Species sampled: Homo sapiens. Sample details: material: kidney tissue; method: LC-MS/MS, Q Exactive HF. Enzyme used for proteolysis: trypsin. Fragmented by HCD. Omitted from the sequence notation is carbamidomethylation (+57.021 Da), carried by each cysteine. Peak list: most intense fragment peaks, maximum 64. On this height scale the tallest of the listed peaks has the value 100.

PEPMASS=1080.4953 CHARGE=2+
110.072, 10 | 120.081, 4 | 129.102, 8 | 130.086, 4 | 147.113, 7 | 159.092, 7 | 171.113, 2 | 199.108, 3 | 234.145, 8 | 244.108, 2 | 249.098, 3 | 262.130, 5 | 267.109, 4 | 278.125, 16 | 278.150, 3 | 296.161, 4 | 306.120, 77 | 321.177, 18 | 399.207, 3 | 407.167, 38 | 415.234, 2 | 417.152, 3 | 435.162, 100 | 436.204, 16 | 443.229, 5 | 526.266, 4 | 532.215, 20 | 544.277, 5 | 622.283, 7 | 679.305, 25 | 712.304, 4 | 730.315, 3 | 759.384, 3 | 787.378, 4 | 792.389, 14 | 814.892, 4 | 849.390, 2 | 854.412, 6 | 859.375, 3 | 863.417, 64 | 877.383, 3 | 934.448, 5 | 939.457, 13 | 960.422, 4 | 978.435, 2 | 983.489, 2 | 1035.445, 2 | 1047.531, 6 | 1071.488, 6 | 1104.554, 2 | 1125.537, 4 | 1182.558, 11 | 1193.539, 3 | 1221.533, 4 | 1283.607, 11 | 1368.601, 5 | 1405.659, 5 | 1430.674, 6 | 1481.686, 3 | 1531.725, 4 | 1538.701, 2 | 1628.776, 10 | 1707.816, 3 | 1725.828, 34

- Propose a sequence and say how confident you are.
  (pyro)-QGHEPPTFTGWFLGWDSSK (confidence 99%)

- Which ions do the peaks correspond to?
  - H immonium, 110.072
- F immonium, 120.081
- y1-H2O, 129.102
- y1-NH3, 130.086
- y1, 147.113
- W immonium, 159.092
- internal LG, 171.113
- internal PT, 199.108
- y2, 234.145
- internal GW, 244.108
- internal HE-H2O, 249.098
- internal HE, 267.109
- a3, 278.125
- internal PPT-H2O, 278.150
- internal PPT, 296.161
- b3, 306.120
- y3, 321.177
- a4, 407.167
- b4-H2O, 417.152
- b4, 435.162
- y4, 436.204
- internal PPTF, 443.229
- b5, 532.215
- internal PPTFT, 544.277
- y5, 622.283
- y6, 679.305
- b7-H2O, 712.304
- b7, 730.315
- y7, 792.389
- y14^2, 814.892
- a8, 849.390
- y15-H2O^2, 854.412
- b8-H2O, 859.375
- y15^2, 863.417
- b8, 877.383
- y8, 939.457
- b9-H2O, 960.422
- b9, 978.435
- b10, 1035.445
- precursor-H2O^2, 1071.488
- y9, 1125.537
- y10, 1182.558
- a11, 1193.539
- b11, 1221.533
- y11, 1283.607
- b12, 1368.601
- y12, 1430.674
- b13, 1481.686
- y13, 1531.725
- b14, 1538.701
- y14, 1628.776
- y15-H2O, 1707.816
- y15, 1725.828

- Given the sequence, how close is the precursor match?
  The calculated value is m/z 1080.4947, and the resulting error is +0.6 ppm.